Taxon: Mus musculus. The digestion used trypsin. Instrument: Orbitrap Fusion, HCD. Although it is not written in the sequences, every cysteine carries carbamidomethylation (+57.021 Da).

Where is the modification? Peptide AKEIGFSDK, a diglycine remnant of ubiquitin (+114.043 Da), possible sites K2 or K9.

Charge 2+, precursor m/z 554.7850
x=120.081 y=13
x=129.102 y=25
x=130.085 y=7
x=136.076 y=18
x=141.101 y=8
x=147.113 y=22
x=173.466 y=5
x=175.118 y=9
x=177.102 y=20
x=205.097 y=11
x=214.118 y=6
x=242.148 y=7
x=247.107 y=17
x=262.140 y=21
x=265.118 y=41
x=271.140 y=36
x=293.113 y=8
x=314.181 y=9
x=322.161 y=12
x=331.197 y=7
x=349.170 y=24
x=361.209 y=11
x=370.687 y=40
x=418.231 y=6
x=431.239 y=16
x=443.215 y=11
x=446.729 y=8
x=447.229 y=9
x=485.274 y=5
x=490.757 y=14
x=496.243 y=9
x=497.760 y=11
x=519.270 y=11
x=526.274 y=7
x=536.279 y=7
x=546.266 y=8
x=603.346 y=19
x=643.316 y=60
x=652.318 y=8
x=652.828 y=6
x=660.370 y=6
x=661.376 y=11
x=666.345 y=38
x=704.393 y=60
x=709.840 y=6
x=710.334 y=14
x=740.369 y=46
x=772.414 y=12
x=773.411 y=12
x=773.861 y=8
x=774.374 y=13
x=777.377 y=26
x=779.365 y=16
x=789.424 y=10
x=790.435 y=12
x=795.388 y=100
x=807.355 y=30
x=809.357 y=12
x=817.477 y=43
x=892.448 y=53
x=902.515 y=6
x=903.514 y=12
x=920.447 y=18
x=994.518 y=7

Take y3+ at 349.170, y6+ at 666.345 and y7+ at 795.388: this evidence fits K2 and not K9. The modification is placed on K2, which gives AK(gg)EIGFSDK.

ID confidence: 99%
Matched peaks: 147.113 = y1+ +K; 262.140 = y2+ +D; 349.170 = y3+ +S; 496.243 = y4+ +F; 666.345 = y6+ +IG; 795.388 = y7+ +E; 519.270 = y8++ +K(gg); 314.181 = b2+ +AK(gg); 129.102 = y1-H2O+; 130.085 = y1-NH3+; 777.377 = y7-H2O+; 546.266 = precursor-NH3++; 485.274 = int(K(gg)EI); 120.081 = imm(F)